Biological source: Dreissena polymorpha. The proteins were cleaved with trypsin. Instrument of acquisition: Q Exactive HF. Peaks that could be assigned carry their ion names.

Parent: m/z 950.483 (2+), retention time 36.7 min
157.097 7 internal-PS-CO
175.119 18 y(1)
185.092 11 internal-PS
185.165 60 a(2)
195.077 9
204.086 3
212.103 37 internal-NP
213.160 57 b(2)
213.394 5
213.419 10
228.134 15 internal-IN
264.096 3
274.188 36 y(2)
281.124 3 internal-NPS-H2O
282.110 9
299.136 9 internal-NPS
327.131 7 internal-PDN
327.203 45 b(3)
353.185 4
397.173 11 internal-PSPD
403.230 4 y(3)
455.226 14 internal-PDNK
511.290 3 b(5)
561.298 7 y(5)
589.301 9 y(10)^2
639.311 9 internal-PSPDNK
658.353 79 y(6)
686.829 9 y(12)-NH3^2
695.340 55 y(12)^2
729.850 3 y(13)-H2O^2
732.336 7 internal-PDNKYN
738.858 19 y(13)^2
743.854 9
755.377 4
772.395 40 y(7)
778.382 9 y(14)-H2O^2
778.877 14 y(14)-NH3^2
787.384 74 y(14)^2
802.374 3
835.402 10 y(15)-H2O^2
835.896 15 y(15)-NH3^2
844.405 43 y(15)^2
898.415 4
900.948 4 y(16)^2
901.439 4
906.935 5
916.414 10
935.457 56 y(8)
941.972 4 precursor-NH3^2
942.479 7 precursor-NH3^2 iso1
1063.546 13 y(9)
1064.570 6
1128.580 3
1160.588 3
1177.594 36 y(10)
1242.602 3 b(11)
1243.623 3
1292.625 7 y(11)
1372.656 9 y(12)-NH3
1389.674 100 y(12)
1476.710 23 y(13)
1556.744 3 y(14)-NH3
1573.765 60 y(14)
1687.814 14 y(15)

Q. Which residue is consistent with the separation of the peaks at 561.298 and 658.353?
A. They sit 97.055 apart, and that matches proline (P) (residue mass 97.053).

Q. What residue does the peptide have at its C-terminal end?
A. The residue is arginine (R).

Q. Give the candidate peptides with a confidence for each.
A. VINPSPDNKYNPGTEVR
P(correct): 99%

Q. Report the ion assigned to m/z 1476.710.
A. That's y(13) at m/z 1476.710, in other words the last 13 residues (SPDNKYNPGTEVR), charge 1+.

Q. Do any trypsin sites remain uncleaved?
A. The count is 1, after K9.